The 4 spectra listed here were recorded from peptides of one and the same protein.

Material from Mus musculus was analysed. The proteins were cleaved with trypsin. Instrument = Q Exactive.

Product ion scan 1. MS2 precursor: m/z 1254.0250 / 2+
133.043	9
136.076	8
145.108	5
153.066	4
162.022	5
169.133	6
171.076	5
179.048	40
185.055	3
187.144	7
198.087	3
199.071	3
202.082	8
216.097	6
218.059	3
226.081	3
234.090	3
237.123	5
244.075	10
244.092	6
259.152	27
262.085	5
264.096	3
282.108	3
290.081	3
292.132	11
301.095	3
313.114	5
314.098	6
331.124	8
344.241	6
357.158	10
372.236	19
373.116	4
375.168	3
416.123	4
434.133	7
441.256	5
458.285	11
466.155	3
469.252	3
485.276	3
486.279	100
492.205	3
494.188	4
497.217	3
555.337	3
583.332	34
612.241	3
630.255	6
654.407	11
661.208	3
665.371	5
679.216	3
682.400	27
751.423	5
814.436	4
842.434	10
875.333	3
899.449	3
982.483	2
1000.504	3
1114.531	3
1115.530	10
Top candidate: [iTRAQ4plex]-NLNPVC[Carbamidomethyl]GTDMNTYSNEC[Carbamidomethyl]TLC[Carbamidomethyl] (near certain, 99%)
Peak labels:
179.048: y1
292.132: y2
259.152: b1
372.236: b2
486.279: b3
583.332: b4
682.400: b5
842.434: b6
899.449: b7
1000.504: b8
1115.530: b9
375.168: y3-H2O
469.252: b3-NH3
665.371: b5-NH3
982.483: b8-H2O
344.241: a2
458.285: a3
555.337: a4
654.407: a5
814.436: a6
198.087: internal NT-H2O
202.082: internal SN
216.097: internal NT
218.059: internal C[Carbamidomethyl]G
226.081: internal NE-H2O
234.090: internal C[Carbamidomethyl]T-CO
244.075: internal C[Carbamidomethyl]T-H2O
244.092: internal NE
262.085: internal C[Carbamidomethyl]T
290.081: internal EC[Carbamidomethyl]
313.114: internal SNE-H2O
331.124: internal SNE
357.158: internal PVC[Carbamidomethyl]
434.133: internal C[Carbamidomethyl]GTD
494.188: internal YSNE
630.255: internal PVC[Carbamidomethyl]GTD
133.043: imm C(cam)
136.076: imm Y
145.108: cleaved tag

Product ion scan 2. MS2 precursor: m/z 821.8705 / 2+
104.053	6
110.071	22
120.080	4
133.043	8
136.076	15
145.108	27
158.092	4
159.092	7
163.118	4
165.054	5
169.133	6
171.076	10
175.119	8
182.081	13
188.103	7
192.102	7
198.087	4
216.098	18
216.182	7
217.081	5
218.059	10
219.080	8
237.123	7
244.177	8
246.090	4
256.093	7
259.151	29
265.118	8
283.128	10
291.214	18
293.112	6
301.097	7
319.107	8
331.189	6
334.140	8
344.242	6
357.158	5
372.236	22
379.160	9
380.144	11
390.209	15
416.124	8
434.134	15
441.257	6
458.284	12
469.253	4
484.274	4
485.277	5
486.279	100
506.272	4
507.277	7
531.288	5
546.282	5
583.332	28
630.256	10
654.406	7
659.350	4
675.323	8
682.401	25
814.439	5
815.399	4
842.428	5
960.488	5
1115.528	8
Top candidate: [iTRAQ4plex]-NLNPVC[Carbamidomethyl]GTDMNTY (near certain, 99%)
Peak labels:
182.081: y1
283.128: y2
259.151: b1
372.236: b2
486.279: b3
583.332: b4
682.401: b5
842.428: b6
1115.528: b9
265.118: y2-H2O
379.160: y3-H2O
380.144: y3-NH3
469.253: b3-NH3
344.242: a2
458.284: a3
654.406: a5
814.439: a6
188.103: internal NT-CO
198.087: internal NT-H2O
216.098: internal NT
217.081: internal TD
218.059: internal C[Carbamidomethyl]G
246.090: internal MN
301.097: internal C[Carbamidomethyl]GT-H2O
319.107: internal C[Carbamidomethyl]GT
357.158: internal PVC[Carbamidomethyl]
434.134: internal C[Carbamidomethyl]GTD
630.256: internal PVC[Carbamidomethyl]GTD
104.053: imm M
133.043: imm C(cam)
136.076: imm Y
145.108: cleaved tag

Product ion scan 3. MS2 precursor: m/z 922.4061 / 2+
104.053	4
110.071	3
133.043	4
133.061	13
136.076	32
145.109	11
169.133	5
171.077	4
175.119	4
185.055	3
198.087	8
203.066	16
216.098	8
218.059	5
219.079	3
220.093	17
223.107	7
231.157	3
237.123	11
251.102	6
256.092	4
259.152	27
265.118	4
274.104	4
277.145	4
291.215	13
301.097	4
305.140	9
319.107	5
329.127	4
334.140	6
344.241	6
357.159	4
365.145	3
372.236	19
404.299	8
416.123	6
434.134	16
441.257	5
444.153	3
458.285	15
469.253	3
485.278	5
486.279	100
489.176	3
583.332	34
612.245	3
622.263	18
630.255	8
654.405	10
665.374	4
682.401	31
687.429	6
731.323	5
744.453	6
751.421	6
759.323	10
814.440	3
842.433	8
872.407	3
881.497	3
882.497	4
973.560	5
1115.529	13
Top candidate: [iTRAQ4plex]-NLNPVC[Carbamidomethyl]GTDMNTYSN (near certain, 99%)
Peak labels:
133.061: y1
220.093: y2
259.152: b1
372.236: b2
486.279: b3
583.332: b4
682.401: b5
842.433: b6
1115.529: b9
203.066: y2-NH3
365.145: y3-H2O
469.253: b3-NH3
665.374: b5-NH3
231.157: a1
344.241: a2
458.285: a3
654.405: a5
814.440: a6
198.087: internal NT-H2O
216.098: internal NT
218.059: internal C[Carbamidomethyl]G
223.107: internal YS-CO
237.123: internal TY-CO
251.102: internal YS
256.092: internal GTD-H2O
265.118: internal TY
274.104: internal GTD
301.097: internal C[Carbamidomethyl]GT-H2O
319.107: internal C[Carbamidomethyl]GT
357.159: internal PVC[Carbamidomethyl]
434.134: internal C[Carbamidomethyl]GTD
630.255: internal PVC[Carbamidomethyl]GTD
104.053: imm M
133.043: imm C(cam)
136.076: imm Y
145.109: cleaved tag

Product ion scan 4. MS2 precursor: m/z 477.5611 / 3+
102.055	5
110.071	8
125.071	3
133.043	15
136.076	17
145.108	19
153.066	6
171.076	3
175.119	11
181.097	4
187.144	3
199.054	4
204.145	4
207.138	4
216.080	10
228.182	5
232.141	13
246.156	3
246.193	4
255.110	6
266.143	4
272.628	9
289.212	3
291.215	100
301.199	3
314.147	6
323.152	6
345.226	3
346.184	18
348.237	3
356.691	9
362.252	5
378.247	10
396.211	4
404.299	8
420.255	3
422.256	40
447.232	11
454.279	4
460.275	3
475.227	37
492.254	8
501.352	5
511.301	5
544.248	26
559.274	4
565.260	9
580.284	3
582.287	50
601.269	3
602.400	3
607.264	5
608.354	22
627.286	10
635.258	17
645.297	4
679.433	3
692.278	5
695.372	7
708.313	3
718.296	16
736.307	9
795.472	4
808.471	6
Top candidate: [iTRAQ4plex]-SNEC[Carbamidomethyl]TLC[Carbamidomethyl]MK[iTRAQ4plex] (near certain, 99%)
Peak labels:
291.215: y1
422.256: y2
582.287: y3
695.372: y4
232.141: b1
346.184: b2
475.227: b3
635.258: b4
736.307: b5
565.260: y3-NH3
718.296: b5-H2O
204.145: a1
447.232: a3
607.264: a4
708.313: a5
102.055: imm E
133.043: imm C(cam)
145.108: cleaved tag

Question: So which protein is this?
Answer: Serine protease inhibitor Kazal-type 2 (Spink2, Q8BMY7).

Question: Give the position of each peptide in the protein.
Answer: NLNPVCGTDMNTY (49-61), NLNPVCGTDMNTYSN (49-63), NLNPVCGTDMNTYSNECTLC (49-68), SNECTLCMK (62-70).

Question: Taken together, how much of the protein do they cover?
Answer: 22 of 86 amino acid residues (26%).